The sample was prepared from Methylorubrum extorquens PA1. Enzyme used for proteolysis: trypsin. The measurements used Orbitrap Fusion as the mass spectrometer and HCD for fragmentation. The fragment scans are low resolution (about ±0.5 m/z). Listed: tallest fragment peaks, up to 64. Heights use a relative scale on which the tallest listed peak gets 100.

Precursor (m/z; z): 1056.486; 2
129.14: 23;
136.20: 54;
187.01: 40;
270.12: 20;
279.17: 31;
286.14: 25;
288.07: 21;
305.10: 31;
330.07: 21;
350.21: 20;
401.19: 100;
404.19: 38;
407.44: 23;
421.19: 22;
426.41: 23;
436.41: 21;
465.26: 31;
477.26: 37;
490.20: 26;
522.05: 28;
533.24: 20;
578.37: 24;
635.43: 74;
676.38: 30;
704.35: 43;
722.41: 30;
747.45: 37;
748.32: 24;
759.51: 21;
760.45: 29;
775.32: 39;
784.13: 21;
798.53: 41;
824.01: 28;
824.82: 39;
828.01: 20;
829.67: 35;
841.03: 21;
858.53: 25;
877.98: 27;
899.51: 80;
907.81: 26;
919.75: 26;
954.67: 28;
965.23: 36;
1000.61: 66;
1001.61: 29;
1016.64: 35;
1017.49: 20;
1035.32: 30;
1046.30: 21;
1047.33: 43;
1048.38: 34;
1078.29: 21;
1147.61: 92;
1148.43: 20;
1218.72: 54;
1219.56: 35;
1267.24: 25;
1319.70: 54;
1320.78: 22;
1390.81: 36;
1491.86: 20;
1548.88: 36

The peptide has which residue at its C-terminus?
Residue: lysine (K).

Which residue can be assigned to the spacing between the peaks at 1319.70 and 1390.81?
gap=71.11; residue=alanine (A); residue mass=71.04

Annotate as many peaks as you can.
477.26: y4, 578.37: y5, 635.43: y6, 798.53: y7, 899.51: y8, 1000.61: y9, 1147.61: y10, 1218.72: y11, 1319.70: y12, 1390.81: y13, 1491.86: y14, 1548.88: y15, 187.01: b2, 286.14: b3, 401.19: b4, 722.41: b7, 129.14: y1-H2O, 954.67: y18-H2O 2+, 704.35: b7-H2O, 775.32: b8-H2O or y15 2+, 1047.33: parent-H2O 2+, 136.20: immonium Y, 1001.61: y9 13C, 1148.43: y10 13C, 1219.56: y11 13C, 1320.78: y12 13C

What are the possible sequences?
ADVDYGTATAFTTYGTC[Carbamidomethyl]GIK [99%]

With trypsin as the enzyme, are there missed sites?
No, none.

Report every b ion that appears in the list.
b2, b3, b4 and b7.

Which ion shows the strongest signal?
The ion b4 gives the peak at m/z 401.19; it corresponds to the first 4 residues (ADVD), charge 1+.